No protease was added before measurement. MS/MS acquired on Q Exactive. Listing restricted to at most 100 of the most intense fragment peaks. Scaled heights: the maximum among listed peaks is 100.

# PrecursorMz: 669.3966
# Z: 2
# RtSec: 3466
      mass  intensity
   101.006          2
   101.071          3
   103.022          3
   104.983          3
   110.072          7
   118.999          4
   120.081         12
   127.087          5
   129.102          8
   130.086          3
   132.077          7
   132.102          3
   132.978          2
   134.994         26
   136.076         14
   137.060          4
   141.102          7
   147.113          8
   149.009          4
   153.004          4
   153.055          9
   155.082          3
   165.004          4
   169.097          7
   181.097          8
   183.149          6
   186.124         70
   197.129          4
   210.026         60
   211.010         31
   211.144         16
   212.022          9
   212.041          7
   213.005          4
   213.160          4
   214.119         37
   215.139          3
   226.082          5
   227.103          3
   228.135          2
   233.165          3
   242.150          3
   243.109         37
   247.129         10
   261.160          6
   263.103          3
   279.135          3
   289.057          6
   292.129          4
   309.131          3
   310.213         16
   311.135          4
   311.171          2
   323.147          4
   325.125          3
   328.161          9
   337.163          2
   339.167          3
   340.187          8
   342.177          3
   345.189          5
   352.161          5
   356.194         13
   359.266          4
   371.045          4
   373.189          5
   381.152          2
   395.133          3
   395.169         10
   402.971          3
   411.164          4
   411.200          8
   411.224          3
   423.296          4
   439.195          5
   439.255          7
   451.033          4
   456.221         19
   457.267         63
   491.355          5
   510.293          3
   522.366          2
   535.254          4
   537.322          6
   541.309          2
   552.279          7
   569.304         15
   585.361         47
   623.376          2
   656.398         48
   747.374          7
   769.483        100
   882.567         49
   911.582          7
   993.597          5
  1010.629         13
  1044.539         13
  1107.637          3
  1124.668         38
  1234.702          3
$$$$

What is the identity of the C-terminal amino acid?
K (lysine).

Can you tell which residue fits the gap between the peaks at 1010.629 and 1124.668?
The two peaks differ by 114.039; this matches asparagine (N), residue mass 114.043.

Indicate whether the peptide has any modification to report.
No, nothing to report.

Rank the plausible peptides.
NVNQIIAPELVK
Certainty: confident, 99%

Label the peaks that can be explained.
101.071: imm. Q
129.102: y1-H2O
130.086: y1-NH3
141.102: internal AP-CO
147.113: y1
169.097: internal AP
186.124: a2
213.160: internal LV
214.119: b2
227.103: internal PE
242.150: internal QI
243.109: internal NQ
311.135: b3-NH3
328.161: b3
340.187: internal PEL
342.177: internal VNQ
356.194: internal NQI
359.266: y3
411.224: internal IAPE
439.195: b4-NH3
439.255: internal PELV
456.221: b4
541.309: a5
552.279: b5-NH3
569.304: b5
585.361: y5
656.398: y6
769.483: y7
882.567: y8
993.597: y9-NH3
1010.629: y9
1107.637: y10-NH3
1124.668: y10

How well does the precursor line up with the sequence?
The deviation from the calculated m/z of 669.3930 is +5.4 ppm.

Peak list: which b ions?
b2, b3, b4 and b5.

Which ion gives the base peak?
Identity of m/z 769.483: y7 - the last 7 residues (IAPELVK), charge 1+.